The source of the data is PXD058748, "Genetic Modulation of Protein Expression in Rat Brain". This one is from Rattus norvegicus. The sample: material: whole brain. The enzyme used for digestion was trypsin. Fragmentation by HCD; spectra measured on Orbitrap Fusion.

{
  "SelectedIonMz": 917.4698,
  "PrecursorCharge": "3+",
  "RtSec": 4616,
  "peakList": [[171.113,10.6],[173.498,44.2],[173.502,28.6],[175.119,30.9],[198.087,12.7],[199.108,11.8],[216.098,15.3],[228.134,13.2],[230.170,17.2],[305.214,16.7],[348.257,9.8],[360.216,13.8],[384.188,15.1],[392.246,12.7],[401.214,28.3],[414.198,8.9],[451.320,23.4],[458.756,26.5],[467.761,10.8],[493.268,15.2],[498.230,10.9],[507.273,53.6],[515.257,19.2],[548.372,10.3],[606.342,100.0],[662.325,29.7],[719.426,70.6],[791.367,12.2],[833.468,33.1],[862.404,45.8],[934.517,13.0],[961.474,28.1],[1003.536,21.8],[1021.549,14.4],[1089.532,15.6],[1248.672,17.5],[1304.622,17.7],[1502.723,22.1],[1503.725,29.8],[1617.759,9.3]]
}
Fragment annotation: y1 = 175.119, y3 = 401.214, y4 = 515.257, y5 = 662.325, y6 = 791.367, y7 = 862.404, y8 = 961.474, y9 = 1089.532, y11 = 1304.622, y13 = 1502.723, b1 = 392.246, b2 = 507.273, b3 = 606.342, b4 = 719.426, b5 = 833.468, b6 = 934.517, b7 = 1021.549, b9 = 1248.672, y3-NH3 = 384.188, y4-NH3 = 498.230, b7-H2O = 1003.536, internal-VA = 171.113, internal-NT-H2O = 198.087, internal-PT = 199.108, internal-NT = 216.098, internal-LN = 228.134, internal-PTSQ = 414.198, intact tag = 305.214, y13 13C = 1503.725
Candidate: [TMTpro]-SDVLNTSLNPTSQQVAEFNPER [0.99]
Mods: a TMTpro tag on the N-terminus
Molecular formula: C111[13C]7H189N31[15N]2O42
Calculated mass: 2749.3843 Da
Precursor error: +1.2 ppm
Bonds covered: 17 of 21
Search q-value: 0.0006
Protein: Receptor-type tyrosine-protein phosphatase zeta (Ptprz1, Q62656)
Protein's organism: Rattus norvegicus
Observed mass: 2749.388 Da
Order not shown by the fragments: L8-N9, P10-T11, S12-Q13, P20-E21